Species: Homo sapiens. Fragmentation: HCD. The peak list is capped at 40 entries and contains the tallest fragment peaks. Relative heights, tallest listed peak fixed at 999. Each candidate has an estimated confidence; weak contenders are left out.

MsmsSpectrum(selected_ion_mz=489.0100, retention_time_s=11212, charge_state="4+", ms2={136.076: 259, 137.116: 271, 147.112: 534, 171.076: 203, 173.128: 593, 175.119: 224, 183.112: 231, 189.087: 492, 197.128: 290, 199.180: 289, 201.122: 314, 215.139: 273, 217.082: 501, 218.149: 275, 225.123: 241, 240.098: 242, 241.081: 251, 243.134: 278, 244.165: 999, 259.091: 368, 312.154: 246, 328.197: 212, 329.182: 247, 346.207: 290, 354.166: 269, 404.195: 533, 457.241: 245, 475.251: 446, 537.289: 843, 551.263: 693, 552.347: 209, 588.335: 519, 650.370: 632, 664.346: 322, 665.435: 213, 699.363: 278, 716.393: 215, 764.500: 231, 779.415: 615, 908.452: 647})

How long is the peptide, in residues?
Residue count: 17.

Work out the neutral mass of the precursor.
1952.011 Da; that is (m/z − 1.00728) times 4.

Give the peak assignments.
147.11 y1, 189.09 internal-SE-28, 201.12 y2-17, 215.14 internal-LE-28, 217.08 internal-SE, 218.15 y2, 225.12 internal-LE-18, 241.08 internal-EE-18, 243.13 internal-LE, 259.09 internal-EE, 328.20 y3-18, 329.18 y3-17, 346.21 y3, 457.24 y4-18, 475.25 y4, 537.29 b5, 588.34 y5, 650.37 b6, 699.36 y6-17, 716.39 y6, 779.42 b7, 908.45 b8

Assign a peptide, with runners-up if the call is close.
RHATALEELSEQLEQAK
Reliability: 90%
Alternative assignments: none